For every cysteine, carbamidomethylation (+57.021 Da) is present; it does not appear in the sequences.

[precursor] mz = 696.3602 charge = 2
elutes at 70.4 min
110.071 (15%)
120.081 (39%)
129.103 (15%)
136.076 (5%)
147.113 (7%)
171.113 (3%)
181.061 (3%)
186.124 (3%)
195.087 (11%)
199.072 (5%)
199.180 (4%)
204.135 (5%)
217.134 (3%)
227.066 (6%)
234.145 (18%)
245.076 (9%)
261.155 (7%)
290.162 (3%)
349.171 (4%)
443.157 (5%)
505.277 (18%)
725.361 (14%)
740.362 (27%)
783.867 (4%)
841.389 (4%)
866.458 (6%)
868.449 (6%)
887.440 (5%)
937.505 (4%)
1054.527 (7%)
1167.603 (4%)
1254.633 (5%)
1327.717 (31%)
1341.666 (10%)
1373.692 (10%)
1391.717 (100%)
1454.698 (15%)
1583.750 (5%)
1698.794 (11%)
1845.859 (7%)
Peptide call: HGLM(ox)LVGYPFGGK (prob. 0.99)
Modifications: oxidation on M4
Elemental formula: C65H98N16O16S
Monoisotopic mass: 1390.7067 Da
Precursor mass error: -0.6 ppm
Cleavages seen: 7 of 12
Species: Drosophila melanogaster
Labelled peaks: 1391.717: precursor; 120.081: imm F; 505.277: y5; 129.103: y1-H2O; 110.071: imm H; 725.361: y7; 195.087: b2; 261.155: y3; 147.113: y1; 136.076: imm Y; 887.440: b8; 204.135: y2; 937.505: y9; 186.124: y2-H2O; 290.162: b3-H2O
Probable second peptide in the scan: EDFNENSAQWKPFFDSK (3+), giving 234.145: y2; 245.076: b2; 349.171: y3; 740.362: y6; 868.449: y7; 1054.527: y8; 1454.698: y12; 1583.750: y13

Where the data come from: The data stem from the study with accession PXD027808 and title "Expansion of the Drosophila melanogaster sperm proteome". Species: Drosophila melanogaster. Experimental condition: strain: w1118; material: sperm from seminal vesicles; time: 7 days old; medium: cornmeal medium. Protease: trypsin. These spectra were measured on Q Exactive.